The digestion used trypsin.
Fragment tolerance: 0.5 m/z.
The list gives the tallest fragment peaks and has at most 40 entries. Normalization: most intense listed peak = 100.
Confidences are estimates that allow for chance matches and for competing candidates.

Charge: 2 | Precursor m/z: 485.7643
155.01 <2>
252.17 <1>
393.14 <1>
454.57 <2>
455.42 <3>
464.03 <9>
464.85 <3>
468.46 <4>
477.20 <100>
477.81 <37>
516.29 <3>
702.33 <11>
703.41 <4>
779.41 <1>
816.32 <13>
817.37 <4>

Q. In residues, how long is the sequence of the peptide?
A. It has 7 residues.

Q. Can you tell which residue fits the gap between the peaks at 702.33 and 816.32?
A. The match is asparagine (N): gap 113.99, residue mass 114.04.

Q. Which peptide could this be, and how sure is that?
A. [Delta:H(2)C(2)]-KNWQNVR (probable, 85%)

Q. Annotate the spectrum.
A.
- 516.29: y4
- 702.33: y5
- 816.32: y6
- 155.01: b1
- 455.42: b3
- 252.17: b2-17
- 779.41: b6-17
- 477.20: p-18^2
- 703.41: y5 isotope
- 817.37: y6 isotope

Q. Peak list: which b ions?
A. b1 and b3.

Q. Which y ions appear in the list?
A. y4, y5 and y6.

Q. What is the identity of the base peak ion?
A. Peak m/z 477.20 -> p-18^2: the whole peptide after loss of water.